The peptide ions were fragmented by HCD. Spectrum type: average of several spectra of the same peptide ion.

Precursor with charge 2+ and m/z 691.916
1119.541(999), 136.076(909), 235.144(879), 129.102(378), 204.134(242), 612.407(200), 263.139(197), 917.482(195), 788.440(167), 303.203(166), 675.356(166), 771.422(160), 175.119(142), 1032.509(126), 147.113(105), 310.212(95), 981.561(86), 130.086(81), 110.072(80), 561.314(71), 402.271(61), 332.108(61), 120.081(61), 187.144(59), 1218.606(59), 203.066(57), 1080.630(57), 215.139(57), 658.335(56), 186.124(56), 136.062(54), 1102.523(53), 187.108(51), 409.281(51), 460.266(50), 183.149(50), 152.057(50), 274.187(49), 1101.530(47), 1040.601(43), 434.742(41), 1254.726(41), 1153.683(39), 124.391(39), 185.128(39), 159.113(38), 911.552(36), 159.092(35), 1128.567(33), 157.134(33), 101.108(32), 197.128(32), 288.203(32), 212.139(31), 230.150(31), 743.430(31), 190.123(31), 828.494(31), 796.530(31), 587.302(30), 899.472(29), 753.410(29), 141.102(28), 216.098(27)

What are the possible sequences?
KTLEDAIPLVVGK (99%)

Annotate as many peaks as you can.
y1-H2O = 129.102; y2 = 204.134; y6 = 612.407; y3 = 303.203; b7 = 771.422; y1 = 147.113; internal PLV = 310.212; b9 = 981.561; y1-NH3 = 130.086; y4 = 402.271; b10 = 1080.630; b6 = 658.335; y2-H2O = 186.124; y2-NH3 = 187.108; internal PLVV = 409.281; y10 = 1040.601; b8^2 = 434.742; y12 = 1254.726; y11 = 1153.683; y9 = 911.552; a1 = 101.108; b2-H2O = 212.139; b2 = 230.150; a7 = 743.430; y8 = 796.530; b5 = 587.302; b7-H2O = 753.410

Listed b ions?
b2, b5, b6, b7, b8, b9 and b10.